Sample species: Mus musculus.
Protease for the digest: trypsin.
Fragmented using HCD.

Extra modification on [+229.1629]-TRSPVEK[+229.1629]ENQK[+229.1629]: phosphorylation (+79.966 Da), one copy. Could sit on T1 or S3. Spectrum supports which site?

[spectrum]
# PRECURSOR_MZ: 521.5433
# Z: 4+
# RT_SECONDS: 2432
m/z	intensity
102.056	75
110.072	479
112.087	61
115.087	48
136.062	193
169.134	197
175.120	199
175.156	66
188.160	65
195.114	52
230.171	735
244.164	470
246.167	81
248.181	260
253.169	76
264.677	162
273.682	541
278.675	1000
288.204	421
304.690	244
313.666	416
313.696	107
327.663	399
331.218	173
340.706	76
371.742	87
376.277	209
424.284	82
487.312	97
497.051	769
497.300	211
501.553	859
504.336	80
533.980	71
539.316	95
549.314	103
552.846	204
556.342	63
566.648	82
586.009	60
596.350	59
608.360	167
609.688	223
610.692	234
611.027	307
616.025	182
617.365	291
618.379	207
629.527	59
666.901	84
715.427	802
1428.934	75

Fits S3, not T1: b2^2 at 244.164 and b1 at 331.218. Modification site S3, peptide [+229.1629]-TRS[+79.9663]PVEK[+229.1629]ENQK[+229.1629].

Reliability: 99%
Peak labels: 102.056 [imm. E] | 112.087 [imm. R-NH3] | 230.171 [whole tag] | 244.164 [b2^2] | 278.675 [b3-H3PO4^2] | 327.663 [b3^2] | 331.218 [b1] | 376.277 [y1] | 487.312 [int(EK[+229.1629])] | 497.051 [precursor-H3PO4^4] | 497.300 [precursor-H3PO4^4 iso1] | 504.336 [y2] | 552.846 [y5^2] | 556.342 [b3-H3PO4] | 608.360 [y6-H2O^2] | 617.365 [y6^2] | 618.379 [y3] | 666.901 [y7^2] | 715.427 [y8^2]